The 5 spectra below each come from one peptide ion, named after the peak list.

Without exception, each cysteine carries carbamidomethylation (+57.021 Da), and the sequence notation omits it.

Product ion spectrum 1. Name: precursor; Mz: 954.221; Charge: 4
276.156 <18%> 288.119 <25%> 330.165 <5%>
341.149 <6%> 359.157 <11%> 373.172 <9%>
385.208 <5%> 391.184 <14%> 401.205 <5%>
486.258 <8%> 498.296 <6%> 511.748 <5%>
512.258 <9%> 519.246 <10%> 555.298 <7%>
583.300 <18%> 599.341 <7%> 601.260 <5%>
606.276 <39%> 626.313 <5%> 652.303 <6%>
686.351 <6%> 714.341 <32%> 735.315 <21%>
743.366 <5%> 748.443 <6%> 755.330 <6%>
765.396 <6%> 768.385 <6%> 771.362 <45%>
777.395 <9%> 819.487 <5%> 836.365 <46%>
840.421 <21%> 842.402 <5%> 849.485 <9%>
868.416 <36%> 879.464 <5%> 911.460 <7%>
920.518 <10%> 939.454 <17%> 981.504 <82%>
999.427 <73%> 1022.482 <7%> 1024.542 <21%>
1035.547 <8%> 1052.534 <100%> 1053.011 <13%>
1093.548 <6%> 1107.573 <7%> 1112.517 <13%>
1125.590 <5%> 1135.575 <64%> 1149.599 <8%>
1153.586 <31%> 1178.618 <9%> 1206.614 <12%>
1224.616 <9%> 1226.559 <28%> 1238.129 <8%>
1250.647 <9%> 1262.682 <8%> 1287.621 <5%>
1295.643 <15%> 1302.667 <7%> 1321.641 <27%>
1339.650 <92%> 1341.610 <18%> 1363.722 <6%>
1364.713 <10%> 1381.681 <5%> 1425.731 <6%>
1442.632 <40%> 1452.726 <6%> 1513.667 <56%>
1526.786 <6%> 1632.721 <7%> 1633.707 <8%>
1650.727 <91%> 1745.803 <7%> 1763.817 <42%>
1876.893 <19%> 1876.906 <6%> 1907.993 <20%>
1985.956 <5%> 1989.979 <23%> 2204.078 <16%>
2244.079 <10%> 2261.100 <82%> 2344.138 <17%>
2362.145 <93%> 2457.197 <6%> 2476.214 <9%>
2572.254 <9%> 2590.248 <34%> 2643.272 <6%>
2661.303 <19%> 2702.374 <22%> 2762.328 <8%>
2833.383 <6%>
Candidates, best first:
  LGFGHAMGPLATADLTGVDILLHATDNIYTESQDEK (confident, 99%)
Explained peaks: [(276.156, "y2"), (391.184, "y3"), (519.246, "y4"), (606.276, "y5"), (735.315, "y6"), (836.365, "y7"), (999.427, "y8"), (1112.517, "y9"), (1226.559, "y10"), (1442.632, "y12"), (1513.667, "y13"), (1650.727, "y14"), (1763.817, "y15"), (1876.893, "y16"), (1989.979, "y17"), (1053.011, "y18^2+"), (2204.078, "y19"), (2261.100, "y20"), (2362.145, "y21"), (1238.129, "y22^2+"), (2590.248, "y23"), (1295.643, "y23^2+"), (2661.303, "y24"), (2762.328, "y25"), (1381.681, "y25^2+"), (2833.383, "y26"), (512.258, "b5"), (583.300, "b6"), (714.341, "b7"), (771.362, "b8"), (868.416, "b9"), (981.504, "b10"), (1052.534, "b11"), (1153.586, "b12"), (1224.616, "b13"), (1339.650, "b14"), (1452.726, "b15"), (777.395, "b16^2+"), (2702.374, "b27"), (373.172, "y3-H2O"), (359.157, "y6-H2O^2+"), (1632.721, "y14-H2O"), (1633.707, "y14-NH3"), (1745.803, "y15-H2O"), (1093.548, "y19-H2O^2+"), (2244.079, "y20-NH3"), (2344.138, "y21-H2O"), (2457.197, "y22-H2O"), (2572.254, "y23-H2O"), (2643.272, "y24-H2O"), (1135.575, "b12-H2O"), (1206.614, "b13-H2O"), (1321.641, "b14-H2O"), (768.385, "b16-H2O^2+"), (555.298, "a6"), (686.351, "a7"), (743.366, "a8"), (840.421, "a9"), (1024.542, "a11"), (1125.590, "a12"), (288.119, "int TAD"), (330.165, "int DLT"), (385.208, "int GVDI"), (401.205, "int TADL")]

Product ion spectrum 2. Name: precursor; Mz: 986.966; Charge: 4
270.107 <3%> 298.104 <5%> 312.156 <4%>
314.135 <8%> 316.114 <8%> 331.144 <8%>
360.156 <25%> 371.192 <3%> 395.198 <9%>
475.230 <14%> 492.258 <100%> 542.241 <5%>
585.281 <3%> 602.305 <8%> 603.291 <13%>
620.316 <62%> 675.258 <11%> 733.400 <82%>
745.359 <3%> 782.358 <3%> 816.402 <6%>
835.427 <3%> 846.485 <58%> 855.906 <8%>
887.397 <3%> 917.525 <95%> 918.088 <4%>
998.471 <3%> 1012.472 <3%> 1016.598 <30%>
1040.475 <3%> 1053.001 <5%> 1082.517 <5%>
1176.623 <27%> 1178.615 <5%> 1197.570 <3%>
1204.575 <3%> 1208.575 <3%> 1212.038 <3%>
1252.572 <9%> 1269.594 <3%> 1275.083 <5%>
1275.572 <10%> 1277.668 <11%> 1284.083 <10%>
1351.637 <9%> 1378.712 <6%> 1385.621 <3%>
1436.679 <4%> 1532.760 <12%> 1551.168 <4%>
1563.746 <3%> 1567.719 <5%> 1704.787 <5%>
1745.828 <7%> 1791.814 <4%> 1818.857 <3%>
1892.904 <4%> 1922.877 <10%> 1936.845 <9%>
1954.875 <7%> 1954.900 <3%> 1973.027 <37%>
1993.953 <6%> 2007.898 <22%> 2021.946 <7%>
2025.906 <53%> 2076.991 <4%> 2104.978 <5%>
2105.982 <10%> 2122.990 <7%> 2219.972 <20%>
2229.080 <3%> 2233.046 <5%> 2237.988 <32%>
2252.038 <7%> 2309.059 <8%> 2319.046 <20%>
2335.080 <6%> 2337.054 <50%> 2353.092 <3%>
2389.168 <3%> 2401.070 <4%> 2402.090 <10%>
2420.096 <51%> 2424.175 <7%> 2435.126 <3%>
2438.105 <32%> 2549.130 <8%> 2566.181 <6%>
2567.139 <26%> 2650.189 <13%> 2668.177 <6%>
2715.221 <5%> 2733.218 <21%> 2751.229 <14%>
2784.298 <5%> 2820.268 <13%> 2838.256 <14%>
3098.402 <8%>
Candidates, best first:
  EGEPFDPTIHEALMHSYAPDVTETTCVAILQPGYR (confident, 99%)
Explained peaks: [(395.198, "y3"), (492.258, "y4"), (620.316, "y5"), (733.400, "y6"), (846.485, "y7"), (917.525, "y8"), (1016.598, "y9"), (1176.623, "y10"), (1277.668, "y11"), (1378.712, "y12"), (316.114, "b3"), (675.258, "b6"), (1252.572, "b11"), (1436.679, "b13"), (1567.719, "b14"), (1704.787, "b15"), (1791.814, "b16"), (1954.875, "b17"), (2025.906, "b18"), (2122.990, "b19"), (2237.988, "b20"), (2337.054, "b21"), (2438.105, "b22"), (2567.139, "b23"), (1284.083, "b23^2+"), (2668.177, "b24"), (475.230, "y4-NH3"), (603.291, "y5-NH3"), (298.104, "b3-H2O"), (887.397, "b16-H2O^2+"), (1936.845, "b17-H2O"), (2007.898, "b18-H2O"), (2104.978, "b19-H2O"), (2219.972, "b20-H2O"), (2319.046, "b21-H2O"), (2420.096, "b22-H2O"), (2549.130, "b23-H2O"), (1275.083, "b23-H2O^2+"), (2650.189, "b24-H2O"), (2751.229, "b25-H2O"), (2309.059, "a21"), (312.156, "int PDV"), (314.135, "int DPT"), (331.144, "int CVA"), (360.156, "int PFD"), (542.241, "int PDVTE"), (1275.572, "b23-H2O^2+ iso1"), (2105.982, "b19-H2O iso1")]

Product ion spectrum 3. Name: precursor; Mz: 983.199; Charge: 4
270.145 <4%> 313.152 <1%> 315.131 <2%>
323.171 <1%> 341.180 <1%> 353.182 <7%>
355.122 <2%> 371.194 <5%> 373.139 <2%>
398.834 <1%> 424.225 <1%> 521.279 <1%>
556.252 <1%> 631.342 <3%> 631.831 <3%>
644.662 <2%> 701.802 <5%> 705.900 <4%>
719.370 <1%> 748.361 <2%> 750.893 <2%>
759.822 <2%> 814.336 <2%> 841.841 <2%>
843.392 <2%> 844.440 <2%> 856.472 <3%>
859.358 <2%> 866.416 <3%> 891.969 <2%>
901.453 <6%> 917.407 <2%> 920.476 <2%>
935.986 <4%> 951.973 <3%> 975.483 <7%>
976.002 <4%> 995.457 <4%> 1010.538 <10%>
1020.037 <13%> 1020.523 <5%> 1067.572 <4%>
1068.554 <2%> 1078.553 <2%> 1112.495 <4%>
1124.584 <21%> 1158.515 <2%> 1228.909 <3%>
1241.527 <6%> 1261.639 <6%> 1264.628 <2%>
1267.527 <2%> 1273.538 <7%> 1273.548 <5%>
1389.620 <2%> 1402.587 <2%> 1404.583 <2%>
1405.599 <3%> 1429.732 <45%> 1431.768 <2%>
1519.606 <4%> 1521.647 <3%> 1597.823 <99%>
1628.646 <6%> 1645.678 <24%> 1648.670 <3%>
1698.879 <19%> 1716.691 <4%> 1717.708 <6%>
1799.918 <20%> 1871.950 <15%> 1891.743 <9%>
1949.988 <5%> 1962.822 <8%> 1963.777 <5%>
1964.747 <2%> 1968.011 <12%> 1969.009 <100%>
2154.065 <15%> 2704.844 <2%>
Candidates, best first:
  MDPNTNRGPEEYDEQDAPATTPAPAHGGPGPGAASGGLAR (confident, 99%)
Explained peaks: [(631.342, "y7"), (856.472, "y10"), (1010.538, "y12"), (1067.572, "y13"), (1124.584, "y14"), (1261.639, "y15"), (1429.732, "y17"), (750.893, "y18^2+"), (1597.823, "y19"), (1698.879, "y20"), (1799.918, "y21"), (935.986, "y22^2+"), (1968.011, "y23"), (1020.037, "y24^2+"), (2154.065, "y25"), (1112.495, "b10"), (1241.527, "b11"), (1404.583, "b12"), (1519.606, "b13"), (1648.670, "b14"), (1891.743, "b16"), (1962.822, "b17"), (1228.909, "b38^3+"), (371.194, "y9-H2O^2+"), (891.969, "y21-NH3^2+"), (1949.988, "y23-H2O"), (975.483, "y23-H2O^2+"), (976.002, "y23-NH3^2+"), (1068.554, "y25-H2O^2+"), (270.145, "int PAT"), (313.152, "int PNT"), (315.131, "int QDA"), (341.180, "int APAT"), (355.122, "int DEQ-H2O"), (373.139, "int DEQ"), (1020.523, "y24^2+ iso1"), (1405.599, "b12 iso1")]

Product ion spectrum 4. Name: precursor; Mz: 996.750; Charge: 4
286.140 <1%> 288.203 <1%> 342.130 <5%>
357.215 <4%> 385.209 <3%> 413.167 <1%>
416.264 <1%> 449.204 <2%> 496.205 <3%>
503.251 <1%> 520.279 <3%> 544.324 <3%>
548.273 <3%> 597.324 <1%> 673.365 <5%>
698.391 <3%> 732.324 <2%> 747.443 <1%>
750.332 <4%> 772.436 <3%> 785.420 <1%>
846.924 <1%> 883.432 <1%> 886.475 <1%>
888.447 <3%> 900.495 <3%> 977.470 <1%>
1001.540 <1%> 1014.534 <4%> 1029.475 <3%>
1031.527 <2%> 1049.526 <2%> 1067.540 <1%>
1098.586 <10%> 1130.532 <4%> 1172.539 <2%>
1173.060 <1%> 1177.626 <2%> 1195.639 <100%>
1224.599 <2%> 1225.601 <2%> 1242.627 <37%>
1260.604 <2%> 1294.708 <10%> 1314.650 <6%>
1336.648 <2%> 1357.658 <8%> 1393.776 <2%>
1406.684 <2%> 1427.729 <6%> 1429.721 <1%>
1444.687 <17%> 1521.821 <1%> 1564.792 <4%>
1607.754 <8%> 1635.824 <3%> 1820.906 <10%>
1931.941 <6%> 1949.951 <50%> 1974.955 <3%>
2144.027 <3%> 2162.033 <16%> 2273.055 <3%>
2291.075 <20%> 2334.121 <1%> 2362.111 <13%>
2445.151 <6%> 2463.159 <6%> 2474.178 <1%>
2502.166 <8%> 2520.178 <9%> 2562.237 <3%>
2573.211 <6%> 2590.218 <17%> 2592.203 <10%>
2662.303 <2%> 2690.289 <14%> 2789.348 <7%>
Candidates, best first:
  EQRPQNFETLAIHAGQEPDEATGAVVPPIYQVSTYK (confident, 99%)
Explained peaks: [(597.324, "y5"), (888.447, "y7"), (1001.540, "y8"), (1098.586, "y9"), (1195.639, "y10"), (1294.708, "y11"), (1393.776, "y12"), (1521.821, "y14"), (1029.475, "b8"), (1130.532, "b9"), (1314.650, "b11"), (1427.729, "b12"), (1564.792, "b13"), (1635.824, "b14"), (846.924, "b15^2+"), (1820.906, "b16"), (1949.951, "b17"), (2162.033, "b19"), (2291.075, "b20"), (2362.111, "b21"), (2463.159, "b22"), (2520.178, "b23"), (1260.604, "b23^2+"), (2690.289, "b25"), (2789.348, "b26"), (1225.601, "b34^3+"), (1177.626, "y10-H2O"), (1931.941, "b17-H2O"), (2144.027, "b19-H2O"), (2273.055, "b20-H2O"), (2445.151, "b22-H2O"), (2502.166, "b23-H2O"), (2573.211, "b24-H2O"), (1336.648, "b25-H2O^2+"), (2334.121, "a21"), (2662.303, "a25"), (342.130, "int EPD"), (413.167, "int PDEA"), (698.391, "int PPIYQV")]

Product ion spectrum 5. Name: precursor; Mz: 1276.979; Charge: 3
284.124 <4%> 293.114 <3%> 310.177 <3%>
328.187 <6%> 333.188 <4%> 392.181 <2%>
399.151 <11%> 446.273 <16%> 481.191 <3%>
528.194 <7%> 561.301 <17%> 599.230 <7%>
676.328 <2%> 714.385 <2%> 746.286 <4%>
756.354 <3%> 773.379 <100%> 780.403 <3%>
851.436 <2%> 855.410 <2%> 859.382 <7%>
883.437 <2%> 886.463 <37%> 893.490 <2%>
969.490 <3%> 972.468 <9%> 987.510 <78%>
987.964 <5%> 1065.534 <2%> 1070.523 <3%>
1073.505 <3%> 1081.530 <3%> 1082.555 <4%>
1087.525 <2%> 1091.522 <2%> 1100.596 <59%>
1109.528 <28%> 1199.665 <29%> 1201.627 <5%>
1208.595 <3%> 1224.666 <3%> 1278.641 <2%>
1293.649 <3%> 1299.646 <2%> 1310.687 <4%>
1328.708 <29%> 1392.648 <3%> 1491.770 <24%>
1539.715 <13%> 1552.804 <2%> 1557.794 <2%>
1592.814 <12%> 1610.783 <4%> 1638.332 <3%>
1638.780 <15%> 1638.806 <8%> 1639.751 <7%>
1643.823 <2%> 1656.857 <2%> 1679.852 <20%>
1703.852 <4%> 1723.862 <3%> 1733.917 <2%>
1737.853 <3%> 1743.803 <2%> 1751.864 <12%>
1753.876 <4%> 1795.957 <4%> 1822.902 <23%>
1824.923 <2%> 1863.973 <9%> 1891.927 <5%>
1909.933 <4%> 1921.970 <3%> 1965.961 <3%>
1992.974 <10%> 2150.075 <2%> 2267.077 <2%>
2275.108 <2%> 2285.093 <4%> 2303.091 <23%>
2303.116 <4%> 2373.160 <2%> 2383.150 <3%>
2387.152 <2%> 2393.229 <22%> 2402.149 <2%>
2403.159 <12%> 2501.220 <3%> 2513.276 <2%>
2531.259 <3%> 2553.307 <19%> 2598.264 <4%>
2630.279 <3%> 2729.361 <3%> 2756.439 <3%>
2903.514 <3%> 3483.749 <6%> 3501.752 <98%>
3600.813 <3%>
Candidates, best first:
  EVVPEGDEAFILHPGEFVLASTYEVITLPDDIASR (confident, 99%)
Explained peaks: [(333.188, "y3"), (446.273, "y4"), (561.301, "y5"), (676.328, "y6"), (773.379, "y7"), (886.463, "y8"), (987.510, "y9"), (1100.596, "y10"), (1199.665, "y11"), (1328.708, "y12"), (1491.770, "y13"), (1592.814, "y14"), (1679.852, "y15"), (1863.973, "y17"), (2393.229, "y22"), (2756.439, "y25"), (2903.514, "y26"), (1638.332, "y30^2+"), (3501.752, "y32"), (3600.813, "y33"), (328.187, "b3"), (1299.646, "b12"), (1965.961, "b18"), (2150.075, "b20"), (2501.220, "b23"), (2630.279, "b24"), (2729.361, "b25"), (756.354, "y7-NH3"), (1310.687, "y12-H2O"), (2513.276, "y23-NH3"), (3483.749, "y32-H2O"), (310.177, "b3-H2O"), (284.124, "int PEG"), (293.114, "int YE"), (392.181, "int YEV"), (399.151, "int PEGD"), (481.191, "int STYE"), (528.194, "int PEGDE"), (599.230, "int PEGDEA")]

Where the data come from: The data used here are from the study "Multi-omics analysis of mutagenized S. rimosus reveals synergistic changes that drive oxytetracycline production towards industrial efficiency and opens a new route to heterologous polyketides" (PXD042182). Taxon: Streptomyces rimosus subsp. rimosus. The peptides come from proteins digested with trypsin. Instrument of acquisition: Q Exactive HF. These are deconvoluted peaks, so an ion of higher charge, the precursor included, can appear at its 1+ m/z.